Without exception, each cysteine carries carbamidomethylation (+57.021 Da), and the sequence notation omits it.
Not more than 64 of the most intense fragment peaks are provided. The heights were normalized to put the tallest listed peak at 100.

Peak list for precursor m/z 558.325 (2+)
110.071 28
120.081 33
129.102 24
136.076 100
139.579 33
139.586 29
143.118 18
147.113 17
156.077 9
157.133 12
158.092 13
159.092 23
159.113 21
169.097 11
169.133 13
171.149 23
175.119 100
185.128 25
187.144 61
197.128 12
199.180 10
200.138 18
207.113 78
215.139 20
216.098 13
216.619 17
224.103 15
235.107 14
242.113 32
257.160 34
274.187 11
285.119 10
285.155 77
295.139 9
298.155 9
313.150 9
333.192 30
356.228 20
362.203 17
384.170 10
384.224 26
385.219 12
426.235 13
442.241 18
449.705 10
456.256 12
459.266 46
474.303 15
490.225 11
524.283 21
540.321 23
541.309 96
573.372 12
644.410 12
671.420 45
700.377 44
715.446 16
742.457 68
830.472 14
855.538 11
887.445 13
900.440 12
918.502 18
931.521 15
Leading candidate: LATDAAVSVLR 90%
Modified residues: none | Calculated mass: 1114.6346 Da | Matched intensity: 14% | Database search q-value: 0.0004 | Protein's organism: Phaffia rhodozyma | Precursor neutral mass: 1114.635 Da | Order not shown by the fragments: L1-A2, S8-L10
Explained peaks: y1+ at 175.119 | b2+ at 185.128 | y7+ at 715.446 | y4+ at 474.303 | y9+ at 931.521 | y8+ at 830.472 | y1-NH3+ at 158.092 | y5+ at 573.372 | y6+ at 644.410 | a2+ at 157.133

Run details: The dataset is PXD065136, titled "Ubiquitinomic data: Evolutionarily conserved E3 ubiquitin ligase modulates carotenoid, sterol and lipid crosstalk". Sampled organism(s): Phaffia rhodozyma. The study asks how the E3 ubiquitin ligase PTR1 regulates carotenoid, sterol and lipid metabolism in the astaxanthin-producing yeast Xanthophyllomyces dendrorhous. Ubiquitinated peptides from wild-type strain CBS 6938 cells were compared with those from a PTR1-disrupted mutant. Sample details: strain: CBS 6938; genotype: wild type; material: cells; time: 12 h culture; extract: K-ε-GG ubiquitin remnant peptide enrichment. The proteins underwent trypsin digestion. Instrument: Q Exactive HF-X, HCD.